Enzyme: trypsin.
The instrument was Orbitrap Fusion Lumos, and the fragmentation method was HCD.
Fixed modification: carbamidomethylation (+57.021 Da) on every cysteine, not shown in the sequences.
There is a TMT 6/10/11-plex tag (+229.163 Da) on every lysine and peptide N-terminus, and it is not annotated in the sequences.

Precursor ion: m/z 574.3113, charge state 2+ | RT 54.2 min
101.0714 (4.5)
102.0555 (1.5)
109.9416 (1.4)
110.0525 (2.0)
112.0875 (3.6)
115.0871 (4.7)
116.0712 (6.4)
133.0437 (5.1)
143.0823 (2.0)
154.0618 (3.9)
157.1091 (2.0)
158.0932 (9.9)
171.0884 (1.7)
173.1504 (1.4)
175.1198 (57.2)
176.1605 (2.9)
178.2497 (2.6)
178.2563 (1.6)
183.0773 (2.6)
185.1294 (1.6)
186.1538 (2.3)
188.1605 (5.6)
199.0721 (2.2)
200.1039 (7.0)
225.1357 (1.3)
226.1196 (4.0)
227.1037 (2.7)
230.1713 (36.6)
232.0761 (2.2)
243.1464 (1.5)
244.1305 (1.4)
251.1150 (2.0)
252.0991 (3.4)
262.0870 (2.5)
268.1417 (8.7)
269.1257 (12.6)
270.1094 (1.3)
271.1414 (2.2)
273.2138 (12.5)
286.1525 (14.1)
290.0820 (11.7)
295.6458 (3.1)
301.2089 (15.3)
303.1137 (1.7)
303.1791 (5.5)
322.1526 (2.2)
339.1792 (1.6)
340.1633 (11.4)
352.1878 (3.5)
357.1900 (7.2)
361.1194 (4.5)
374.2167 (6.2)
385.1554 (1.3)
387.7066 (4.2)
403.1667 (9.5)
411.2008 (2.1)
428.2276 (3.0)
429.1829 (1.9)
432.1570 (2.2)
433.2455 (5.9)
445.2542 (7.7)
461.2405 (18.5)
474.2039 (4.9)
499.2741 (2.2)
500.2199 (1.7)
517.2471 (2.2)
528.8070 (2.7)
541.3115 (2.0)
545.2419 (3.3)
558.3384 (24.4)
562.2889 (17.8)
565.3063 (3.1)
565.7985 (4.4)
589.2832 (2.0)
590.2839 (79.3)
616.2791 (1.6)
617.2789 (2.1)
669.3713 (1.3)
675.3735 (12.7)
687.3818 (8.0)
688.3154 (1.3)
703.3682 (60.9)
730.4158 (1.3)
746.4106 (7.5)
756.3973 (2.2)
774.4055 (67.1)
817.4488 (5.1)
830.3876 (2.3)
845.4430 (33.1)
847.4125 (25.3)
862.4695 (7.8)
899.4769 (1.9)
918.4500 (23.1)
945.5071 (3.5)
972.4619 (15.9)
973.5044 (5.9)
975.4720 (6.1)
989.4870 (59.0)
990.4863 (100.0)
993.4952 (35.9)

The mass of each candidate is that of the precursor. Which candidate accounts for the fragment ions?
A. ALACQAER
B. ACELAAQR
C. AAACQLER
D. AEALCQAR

Best fit: B
Number of matched b and y ions: 4 for A, 14 for B, 4 for C and 6 for D.

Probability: 0.99
Peak assignments: 101.07 is imm(Q), 102.06 is imm(E), 112.09 is imm(R-NH3), 115.09 is internal-AA-CO, 133.04 is imm(C(cam)), 143.08 is internal-AA, 157.11 is y(1)-H2O, 158.09 is y(1)-NH3, 175.12 is y(1), 185.13 is internal-LA, 200.10 is internal-AQ, 230.17 is whole tag, 262.09 is internal-CE-CO, 271.14 is internal-AAQ, 273.21 is a(1), 286.15 is y(2)-NH3, 290.08 is internal-CE, 301.21 is b(1), 303.18 is y(2), 357.19 is y(3)-NH3, 374.22 is y(3), 385.16 is internal-CEL-H2O, 403.17 is internal-CEL, 428.23 is y(4)-NH3, 433.25 is a(2), 445.25 is y(4), 461.24 is b(2), 474.20 is internal-CELA, 541.31 is y(5)-NH3, 558.34 is y(5), 562.29 is a(3), 565.31 is prec-H2O^2, 565.80 is prec-NH3^2, 590.28 is b(3), 669.37 is y(6)-H2O, 675.37 is a(4), 687.38 is y(6), 703.37 is b(4), 746.41 is a(5), 756.40 is b(5)-H2O, 774.41 is b(5), 817.45 is a(6), 830.39 is y(7)-NH3, 845.44 is b(6), 847.41 is y(7), 945.51 is a(7), 973.50 is b(7)